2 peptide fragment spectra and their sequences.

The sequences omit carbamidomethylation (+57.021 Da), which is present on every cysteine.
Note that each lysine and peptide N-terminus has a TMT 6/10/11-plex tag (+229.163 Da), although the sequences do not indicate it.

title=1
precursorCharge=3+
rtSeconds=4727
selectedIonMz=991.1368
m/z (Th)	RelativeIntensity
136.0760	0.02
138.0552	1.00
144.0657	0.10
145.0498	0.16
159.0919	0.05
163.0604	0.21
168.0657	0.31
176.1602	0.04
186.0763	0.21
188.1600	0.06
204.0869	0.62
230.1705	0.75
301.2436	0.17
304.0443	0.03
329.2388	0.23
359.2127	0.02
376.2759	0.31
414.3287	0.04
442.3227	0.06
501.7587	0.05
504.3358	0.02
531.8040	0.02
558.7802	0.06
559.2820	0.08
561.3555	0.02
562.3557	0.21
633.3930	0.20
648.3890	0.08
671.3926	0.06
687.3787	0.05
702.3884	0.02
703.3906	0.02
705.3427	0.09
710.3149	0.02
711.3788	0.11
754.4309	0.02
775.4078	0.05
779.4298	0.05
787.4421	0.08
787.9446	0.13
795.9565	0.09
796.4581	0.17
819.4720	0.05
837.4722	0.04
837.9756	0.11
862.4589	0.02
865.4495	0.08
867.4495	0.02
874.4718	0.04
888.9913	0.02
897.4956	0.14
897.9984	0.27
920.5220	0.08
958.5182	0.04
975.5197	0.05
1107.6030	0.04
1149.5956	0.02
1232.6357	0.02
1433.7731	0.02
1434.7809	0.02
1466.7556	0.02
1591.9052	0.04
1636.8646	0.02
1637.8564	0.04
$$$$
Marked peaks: 376.2759 is y(1)+ +K, 562.3557 is y(2)+ +W, 633.3930 is y(3)+ +A, 819.4720 is y(4)+ +W, 920.5220 is y(5)+ +T, 1149.5956 is y(7)+ +ND, 329.2388 is b(1)+ +V, 442.3227 is b(2)+ +I, 671.3926 is b(4)+ +ND, 958.5182 is b(6)+ +TW, 754.4309 is b(5)-H2O+, 301.2436 is a(1)+, 414.3287 is a(2)+, 138.0552 is oxonium HexNAc fragment, 144.0657 is oxonium HexNAc fragment, 168.0657 is oxonium HexNAc-2H2O, 186.0763 is oxonium HexNAc-H2O, 204.0869 is oxonium HexNAc, 795.9565 is Y0++, 897.4956 is Y1++, 159.0919 is imm W, 230.1705 is tag ion, 796.4581 is Y0++ 13C, 897.9984 is Y1++ 13C
Suggested sequence: VIN(+1378.48)DTWAWK at M+2 (high, 90%)
Share of listed intensity explained: 71% | Bonds covered: 7 of 8 | Protein match: Hypoxia up-regulated protein 1 (Hyou1, Q9JKR6) | Neutral mass: 2970.389 Da (M+2 peak) | Residues whose order the peaks leave open: N3-D4

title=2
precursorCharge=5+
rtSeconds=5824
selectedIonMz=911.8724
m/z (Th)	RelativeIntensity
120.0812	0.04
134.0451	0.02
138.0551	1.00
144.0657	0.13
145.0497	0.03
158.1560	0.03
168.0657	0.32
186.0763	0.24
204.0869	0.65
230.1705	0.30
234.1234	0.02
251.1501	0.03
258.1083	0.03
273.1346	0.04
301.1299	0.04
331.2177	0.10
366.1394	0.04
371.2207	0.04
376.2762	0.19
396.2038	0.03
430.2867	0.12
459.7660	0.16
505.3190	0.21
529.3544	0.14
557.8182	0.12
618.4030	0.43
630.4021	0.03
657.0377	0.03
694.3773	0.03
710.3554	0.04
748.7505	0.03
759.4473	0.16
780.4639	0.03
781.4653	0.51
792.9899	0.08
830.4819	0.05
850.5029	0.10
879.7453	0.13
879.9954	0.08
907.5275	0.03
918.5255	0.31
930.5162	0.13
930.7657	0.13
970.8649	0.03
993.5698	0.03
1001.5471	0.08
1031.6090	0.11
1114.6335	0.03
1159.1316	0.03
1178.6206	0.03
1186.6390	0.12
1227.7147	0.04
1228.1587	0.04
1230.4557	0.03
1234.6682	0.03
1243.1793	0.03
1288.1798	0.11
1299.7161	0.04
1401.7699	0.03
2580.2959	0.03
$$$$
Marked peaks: 376.2762 is y(1)+ +K, 505.3190 is y(2)+ +E, 618.4030 is y(3)+ +L, 781.4653 is y(4)+ +Y, 918.5255 is y(5)+ +H, 459.7660 is y(5)++, 1031.6090 is y(6)+ +L, 331.2177 is b(1)+ +T, 430.2867 is b(2)+ +V, 529.3544 is b(3)+ +V, 630.4021 is b(4)+ +T, 759.4473 is b(5)+ +E, 830.4819 is b(6)+ +A, 1001.5471 is b(8)+ +GN, 1114.6335 is b(9)+ +L, 1227.7147 is b(10)+ +L, 792.9899 is b(11)++ +K, 850.5029 is b(12)++ +D, 907.5275 is b(13)++ +N, 993.5698 is b(15)++ +AT, 1186.6390 is b(18)++ +QEE, 1243.1793 is b(19)++ +I, 1299.7161 is b(20)++ +L, 1234.6682 is b(19)-NH3++, 138.0551 is oxonium HexNAc fragment, 144.0657 is oxonium HexNAc fragment, 168.0657 is oxonium HexNAc-2H2O, 186.0763 is oxonium HexNAc-H2O, 204.0869 is oxonium HexNAc, 366.1394 is oxonium HexHexNAc, 879.7453 is Y0++++, 930.5162 is Y1++++, 251.1501 is LH internal, 258.1083 is QE internal, 273.1346 is HY-CO internal, 301.1299 is HY internal, 230.1705 is tag ion, 879.9954 is Y0++++ 13C, 930.7657 is Y1++++ 13C
Suggested sequence: TVVTEAGNLLKDNATQEEILHYLEK with an N-glycan of about 1038 Da, composition not settled, taking the precursor as the M+1 isotope peak (high, 90%)
Neutral mass: 4554.326 Da

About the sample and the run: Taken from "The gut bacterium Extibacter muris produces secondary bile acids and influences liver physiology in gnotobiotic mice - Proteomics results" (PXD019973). The sample derives from Mus musculus. The digestion used trypsin. The peptides were measured on Q Exactive HF.